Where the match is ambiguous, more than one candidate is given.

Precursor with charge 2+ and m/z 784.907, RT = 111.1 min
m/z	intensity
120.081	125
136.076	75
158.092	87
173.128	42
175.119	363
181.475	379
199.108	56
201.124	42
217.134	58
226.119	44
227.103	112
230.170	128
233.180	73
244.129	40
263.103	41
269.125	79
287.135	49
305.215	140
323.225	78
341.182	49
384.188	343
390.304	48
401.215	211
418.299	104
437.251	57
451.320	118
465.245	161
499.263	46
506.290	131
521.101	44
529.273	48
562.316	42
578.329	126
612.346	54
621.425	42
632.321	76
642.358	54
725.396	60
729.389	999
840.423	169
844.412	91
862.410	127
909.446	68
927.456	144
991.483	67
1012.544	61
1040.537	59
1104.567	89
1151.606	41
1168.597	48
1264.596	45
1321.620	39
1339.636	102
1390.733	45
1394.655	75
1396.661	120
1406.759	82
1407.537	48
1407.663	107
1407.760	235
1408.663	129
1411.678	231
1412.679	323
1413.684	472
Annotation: y1 = 175.119 | y3 = 401.215 | y4 = 529.273 | y5 = 642.358 | y6 = 729.389 | y7 = 844.412 | y8 = 991.483 | y9 = 1104.567 | b1 = 465.245 | b2 = 578.329 | b3 = 725.396 | b4 = 840.423 | b5 = 927.456 | b6 = 1040.537 | b7 = 1168.597 | y1-NH3 = 158.092 | y2-NH3 = 287.135 | y3-NH3 = 384.188 | b5-H2O = 909.446 | a1 = 437.251 | a6 = 1012.544 | internal SL-CO = 173.128 | internal PE-CO = 199.108 | internal SL = 201.124 | internal QP = 226.119 | internal PE = 227.103 | internal FD = 263.103 | immonium F = 120.081 | intact tag = 305.215
Putative IDs: {"[TMTpro]-C[Carbamidomethyl]LFDSLQPER": 0.99}
Mods: a TMTpro tag on the N-terminus and carbamidomethylation on C1
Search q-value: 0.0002
Protein match: Protein Shroom2 (Shroom2, A2ALU4)
Location: 1470-1479
Order not shown by the fragments: P8-E9

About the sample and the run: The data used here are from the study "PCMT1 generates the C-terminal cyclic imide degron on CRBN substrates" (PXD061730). Species listed for the study: Homo sapiens and Mus musculus. Experimental condition: run type: fraction series; material: hippocampus; tmt channels: wild type and Crbn knockout mice (4 each); fraction: 10. Proteins were subjected to digestion with trypsin. Instrument and fragmentation method: Orbitrap Eclipse, HCD.